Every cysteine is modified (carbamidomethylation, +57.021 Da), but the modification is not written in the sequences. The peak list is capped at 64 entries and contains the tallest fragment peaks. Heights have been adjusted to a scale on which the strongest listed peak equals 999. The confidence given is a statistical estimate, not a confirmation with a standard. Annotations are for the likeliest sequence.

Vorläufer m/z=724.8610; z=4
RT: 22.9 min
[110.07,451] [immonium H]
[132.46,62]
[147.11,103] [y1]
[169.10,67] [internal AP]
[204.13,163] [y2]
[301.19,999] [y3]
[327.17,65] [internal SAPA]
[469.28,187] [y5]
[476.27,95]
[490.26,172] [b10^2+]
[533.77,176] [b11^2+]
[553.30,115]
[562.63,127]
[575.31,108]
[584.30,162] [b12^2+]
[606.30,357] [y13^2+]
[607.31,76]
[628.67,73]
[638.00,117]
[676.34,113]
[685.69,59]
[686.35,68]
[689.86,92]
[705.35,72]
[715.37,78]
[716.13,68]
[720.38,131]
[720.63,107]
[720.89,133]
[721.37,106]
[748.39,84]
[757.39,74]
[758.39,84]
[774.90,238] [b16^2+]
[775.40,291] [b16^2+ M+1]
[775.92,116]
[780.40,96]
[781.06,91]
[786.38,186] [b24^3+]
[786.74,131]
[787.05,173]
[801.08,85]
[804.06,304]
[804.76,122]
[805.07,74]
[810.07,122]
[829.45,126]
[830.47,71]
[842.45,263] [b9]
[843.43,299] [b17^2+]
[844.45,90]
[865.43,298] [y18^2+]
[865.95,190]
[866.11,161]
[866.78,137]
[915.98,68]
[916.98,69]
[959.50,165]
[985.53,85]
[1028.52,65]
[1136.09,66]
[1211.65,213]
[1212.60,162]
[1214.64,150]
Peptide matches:
* LRAQASGSAHSTPNLGHPEDSGVSAPAPGK	90%
Chemical formula: C121H194N40O43
Monoisotopic mass: 2895.4223 Da
Mass error: -2.6 ppm
Share of listed intensity explained: 46%
Protein: E3 ubiquitin-protein ligase BRE1B (RNF40, O75150)
Location: 518-547
Species: Homo sapiens
Neutral mass: 2895.415 Da
Order not fixed by the main ion series: L1-A9, P13-G16, P18-S24, P26-A27

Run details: The origin of the sample is Homo sapiens. Protease used: trypsin. The technique used to fragment the peptides was HCD.